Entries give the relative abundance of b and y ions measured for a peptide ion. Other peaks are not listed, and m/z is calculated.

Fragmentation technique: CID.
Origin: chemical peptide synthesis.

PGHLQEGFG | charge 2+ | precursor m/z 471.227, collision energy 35
155.081 1 b2
203.116 1 b4^2
223.108 32 y2
267.145 6 b5^2
280.129 9 y3
292.140 12 b3
331.666 15 b6^2
360.177 22 b7^2
394.190 1 y7^2
405.224 47 b4
409.172 29 y4
433.711 100 b8^2
533.283 60 b5
537.230 30 y5
650.314 7 y6
662.326 45 b6
719.347 63 b7
787.373 1 y7
844.395 1 y8
866.416 2 b8

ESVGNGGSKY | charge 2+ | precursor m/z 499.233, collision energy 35
182.081 100 y1
217.082 6 b2
256.129 1 y5^2
310.176 30 y2
313.151 2 y6^2
316.150 4 b3
341.661 2 y7^2
373.172 4 b4
391.196 51 y8^2
397.208 14 y3
408.696 11 b9^2
454.230 26 y4
487.215 4 b5
511.251 80 y5
544.236 1 b6
601.258 3 b7
625.294 30 y6
682.315 82 y7
688.290 4 b8
781.384 59 y8
816.385 30 b9
868.416 1 y9

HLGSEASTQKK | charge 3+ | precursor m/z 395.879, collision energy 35
138.108 2 y2^2
147.113 6 y1
198.106 1 b4^2
202.137 2 y3^2
251.150 23 b2
252.661 10 y4^2
262.627 5 b5^2
275.208 5 y2
296.177 22 y5^2
298.145 5 b6^2
308.172 8 b3
331.695 81 y6^2
341.661 10 b7^2
396.217 4 y7^2
403.266 5 y3
439.733 5 y8^2
456.215 4 b9^2
468.243 44 y9^2
504.314 23 y4
520.262 5 b10^2
524.246 100 b5
591.346 34 y5
595.283 26 b6
662.383 8 y6
682.315 2 b7
783.363 1 b8
791.426 1 y7
878.458 1 y8
911.422 4 b9

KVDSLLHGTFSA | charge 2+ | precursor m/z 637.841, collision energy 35
228.171 1 b2
310.145 1 y6^2
324.155 4 y3
343.198 7 b3
397.232 2 b7^2
423.229 1 y8^2
425.203 2 y4
425.743 2 b8^2
430.230 1 b4
476.267 6 b9^2
482.225 6 y5
524.259 2 y10^2
543.314 7 b5
549.801 25 b10^2
573.793 2 y11^2
593.317 100 b11^2
619.283 39 y6
656.398 12 b6
732.367 11 y7
793.457 31 b7
845.452 2 y8
850.478 4 b8
932.484 10 y9
951.526 9 b9
1047.510 14 y10
1098.594 3 b10
1146.579 14 y11
1185.626 1 b11

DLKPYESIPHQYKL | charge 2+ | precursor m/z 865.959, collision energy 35
260.197 2 y2
357.213 4 b3
417.206 1 b7^2
423.260 6 y3
454.266 2 b4
493.277 1 y8^2
522.274 3 b9^2
551.319 8 y4
617.329 3 b5
639.330 2 y10^2
687.856 22 y11^2
688.378 15 y5
736.364 15 b12^2
746.372 11 b6
751.904 43 y12^2
785.430 100 y6
800.412 62 b13^2
808.446 83 y13^2
833.404 38 b7

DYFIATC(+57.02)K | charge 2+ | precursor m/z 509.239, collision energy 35
147.113 1 y1
279.098 41 b2
296.660 1 y5^2
307.143 3 y2
370.194 8 y6^2
408.191 28 y3
426.166 49 b3
451.726 2 y7^2
479.228 66 y4
539.250 29 b4
592.312 58 y5
610.287 18 b5
711.335 2 b6
739.381 100 y6
871.365 1 b7
902.444 1 y7

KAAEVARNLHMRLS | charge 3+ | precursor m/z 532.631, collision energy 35
188.121 1 y3^2
200.139 1 b2
219.134 1 y2
250.147 1 b5^2
271.176 1 b3
322.171 1 y5^2
375.235 1 y3
400.219 1 b4
420.738 1 b8^2
477.280 2 b9^2
499.287 1 b5
506.276 3 y4
513.785 13 y8^2
545.809 1 b10^2
549.303 5 y9^2
570.325 1 b6
598.838 12 y10^2
643.334 3 y5
663.359 10 y11^2
689.380 2 b12^2
698.878 57 y12^2
726.426 3 b7
734.396 100 y13^2
745.922 2 b13^2
756.419 1 y6
840.469 1 b8
870.461 5 y7
953.553 1 b9
1090.612 1 b10